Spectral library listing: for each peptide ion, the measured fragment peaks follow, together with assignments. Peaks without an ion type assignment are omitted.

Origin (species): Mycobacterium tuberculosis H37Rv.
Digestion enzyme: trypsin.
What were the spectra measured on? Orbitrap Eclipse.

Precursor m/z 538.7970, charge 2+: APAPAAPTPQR
141.102[62] <a2>
169.097[69] <b2>
175.119[31] <y1>
240.134[68] <b3>
337.188[11] <b4>
419.234[71] <y8²⁺>
503.275[12] <y10²⁺>
598.334[73] <y5>
669.370[25] <y6>
740.406[24] <y7>
837.459[100] <y8>
908.495[42] <y9>
Match confidence: 0.99

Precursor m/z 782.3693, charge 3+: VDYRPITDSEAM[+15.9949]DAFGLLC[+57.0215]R
120.081[9] <immonium F>
175.119[19] <y1>
187.108[19] <a2>
215.103[11] <b2>
263.071[13] <internal M[+15.9949]D>
318.125[7] <y2-NH3>
334.108[18] <internal AM[+15.9949]D>
335.151[19] <y2>
448.236[25] <y3>
515.255[9] <b9-H2O²⁺>
534.271[13] <b4>
561.316[12] <y4>
579.776[15] <b10-H2O²⁺>
588.783[6] <b10²⁺>
615.297[6] <b11-H2O²⁺>
618.341[88] <y5>
624.305[9] <b11²⁺>
744.405[17] <b6>
765.409[100] <y6>
836.446[33] <y7>
845.459[8] <b7>
951.476[60] <y8>
960.476[20] <b8>
1029.506[7] <b9-H2O>
1034.510[17] <y9-CH4SO>
1047.512[37] <b9>
1098.512[17] <y9>
1176.557[43] <b10>
1247.592[26] <b11>
Match confidence: 0.99

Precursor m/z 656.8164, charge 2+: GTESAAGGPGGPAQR
141.066[6] <b2-H2O>
175.118[14] <y1>
230.115[5] <internal SAA>
270.108[11] <b3-H2O>
357.144[5] <b4-H2O>
428.179[8] <b5-H2O>
471.273[8] <y4>
499.213[8] <b6-H2O>
556.235[6] <b7-H2O>
682.365[42] <y7>
739.387[32] <y8>
796.408[100] <y9>
867.446[74] <y10>
938.479[15] <y11>
1025.511[25] <y12>
Match confidence: 0.99

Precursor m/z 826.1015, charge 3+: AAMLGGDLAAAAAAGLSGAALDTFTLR
120.081[28] <immonium F>
173.129[12] <internal LS-CO>
175.119[48] <y1>
201.125[13] <internal LS>
274.122[32] <b3>
371.242[53] <y3-H2O>
389.252[12] <y3>
637.372[42] <y5>
729.365[14] <b8>
752.393[62] <y6>
865.477[65] <y7>
871.439[27] <b10>
936.516[57] <y8>
942.471[34] <b11>
1007.552[26] <y9>
1013.501[27] <b12>
1064.576[100] <y10>
1151.608[81] <y11>
1212.603[28] <b15>
1321.724[23] <y13>
Match confidence: 0.99